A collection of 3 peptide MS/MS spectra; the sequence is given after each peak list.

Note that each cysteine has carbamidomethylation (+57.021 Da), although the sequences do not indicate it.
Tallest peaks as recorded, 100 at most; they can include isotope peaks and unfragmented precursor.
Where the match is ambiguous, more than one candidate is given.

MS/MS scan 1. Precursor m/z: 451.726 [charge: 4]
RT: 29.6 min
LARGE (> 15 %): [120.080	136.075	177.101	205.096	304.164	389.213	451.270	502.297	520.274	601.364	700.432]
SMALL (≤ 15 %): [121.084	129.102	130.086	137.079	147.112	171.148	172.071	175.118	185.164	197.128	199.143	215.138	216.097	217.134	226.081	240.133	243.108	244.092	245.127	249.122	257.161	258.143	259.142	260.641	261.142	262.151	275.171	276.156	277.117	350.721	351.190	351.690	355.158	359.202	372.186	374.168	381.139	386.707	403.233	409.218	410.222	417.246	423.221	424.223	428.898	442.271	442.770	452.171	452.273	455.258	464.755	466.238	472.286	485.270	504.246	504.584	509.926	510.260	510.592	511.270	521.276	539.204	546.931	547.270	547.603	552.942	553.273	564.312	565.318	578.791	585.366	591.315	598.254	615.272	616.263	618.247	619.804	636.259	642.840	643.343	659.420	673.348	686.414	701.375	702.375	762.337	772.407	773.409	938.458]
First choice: FENEKNNGVAHFLER
How sure: almost certain, 99%
Close rivals: none in contention
Bond coverage: 12 of 14
Protein match: Cytochrome b-c1 complex subunit 1, mitochondrial (ucr-1, P98080)
Location: 71-85
Fragment assignments: 120.080 -> imm(F), 304.164 -> y2, 249.122 -> a2, 564.312 -> y4, 175.118 -> y1, 351.190 -> y5²⁺, 258.143 -> y6³⁺, 417.246 -> y3, 772.407 -> y6, 701.375 -> y5, 121.084 -> imm(F) 13C, 578.791 -> y10²⁺, 372.186 -> internal NEK, 565.318 -> y4 13C, 386.707 -> y6²⁺, 773.409 -> y6 13C, 509.926 -> y13³⁺, 277.117 -> b2, 643.343 -> y11²⁺ 13C, 762.337 -> b6, 642.840 -> y11²⁺, 553.273 -> y14³⁺ 13C, 702.375 -> y5 13C, 552.942 -> y14³⁺, 464.755 -> y8²⁺, 351.690 -> y5²⁺ 13C, 428.898 -> y11³⁺

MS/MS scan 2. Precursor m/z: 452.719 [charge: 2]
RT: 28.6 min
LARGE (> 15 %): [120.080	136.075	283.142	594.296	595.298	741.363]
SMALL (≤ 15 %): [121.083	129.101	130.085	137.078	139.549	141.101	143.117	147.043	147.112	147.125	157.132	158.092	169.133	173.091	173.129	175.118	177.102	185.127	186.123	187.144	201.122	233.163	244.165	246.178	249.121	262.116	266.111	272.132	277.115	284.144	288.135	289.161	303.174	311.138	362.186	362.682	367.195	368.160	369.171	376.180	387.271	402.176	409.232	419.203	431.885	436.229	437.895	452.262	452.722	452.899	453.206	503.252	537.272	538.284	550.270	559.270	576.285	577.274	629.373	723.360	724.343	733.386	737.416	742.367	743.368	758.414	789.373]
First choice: YFGTFNR
How sure: almost certain, 99%
Close rivals: none in contention
Bond coverage: 6 of 6
Protein match: DUF2013 domain-containing protein (CELE_F41G3.6, Q20287)
Location: 3-9
Fragment assignments: 136.075 -> imm(Y), 594.296 -> y5, 120.080 -> imm(F), 283.142 -> a2, 741.363 -> y6, 595.298 -> y5 13C, 742.367 -> y6 13C, 175.118 -> y1, 576.285 -> y5-H2O, 137.078 -> imm(Y) 13C, 537.272 -> y4, 284.144 -> a2 13C, 436.229 -> y3, 311.138 -> b2, 577.274 -> y5-NH3, 272.132 -> y2-NH3, 289.161 -> y2, 723.360 -> y6-H2O, 121.083 -> imm(F) 13C, 724.343 -> y6-NH3, 249.121 -> internal TF, 158.092 -> y1-NH3, 362.186 -> y6-H2O²⁺, 419.203 -> y3-NH3, 262.116 -> internal FN, 368.160 -> b3, 743.368 -> y6 13C2

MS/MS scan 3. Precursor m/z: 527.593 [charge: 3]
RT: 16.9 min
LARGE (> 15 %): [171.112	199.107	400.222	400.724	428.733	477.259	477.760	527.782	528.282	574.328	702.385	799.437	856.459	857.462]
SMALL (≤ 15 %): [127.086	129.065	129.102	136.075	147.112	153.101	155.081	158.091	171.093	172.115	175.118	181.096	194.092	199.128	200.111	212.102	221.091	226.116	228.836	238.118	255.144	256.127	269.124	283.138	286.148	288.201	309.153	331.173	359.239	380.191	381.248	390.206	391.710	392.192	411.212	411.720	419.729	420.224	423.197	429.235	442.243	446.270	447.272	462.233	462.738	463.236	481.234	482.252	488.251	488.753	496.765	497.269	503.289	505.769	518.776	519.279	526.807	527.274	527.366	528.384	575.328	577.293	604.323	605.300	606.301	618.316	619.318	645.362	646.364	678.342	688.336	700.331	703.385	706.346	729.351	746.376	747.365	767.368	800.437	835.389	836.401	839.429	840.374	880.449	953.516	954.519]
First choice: VRGEYTEQDLNTR
How sure: highly likely, 90%
Close rivals: none in contention
Bond coverage: 7 of 12
Protein match: MICOS complex subunit MIC60-2 (immt-2, Q9XXN2)
Location: 523-535
Fragment assignments: 175.118 -> y1, 618.316 -> y5, 746.376 -> y6, 136.075 -> imm(Y), 605.300 -> b5, 503.289 -> y4, 390.206 -> y3, 688.336 -> b6-H2O, 706.346 -> b6, 729.351 -> y6-NH3, 835.389 -> b7, 158.091 -> y1-NH3, 606.301 -> b5 13C, 619.318 -> y5 13C

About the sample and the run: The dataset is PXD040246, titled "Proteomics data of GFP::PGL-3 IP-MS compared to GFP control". Derived from Caenorhabditis elegans. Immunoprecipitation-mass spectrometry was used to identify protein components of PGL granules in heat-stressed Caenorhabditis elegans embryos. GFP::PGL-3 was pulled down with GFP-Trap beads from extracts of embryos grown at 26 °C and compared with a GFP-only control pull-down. Sample conditions: material: embryos; treatment: heat stress (26 °C); extract: GFP-Trap immunoprecipitation. Protein digestion was performed with trypsin. Spectra from Orbitrap Exploris 480, fragmentation method HCD.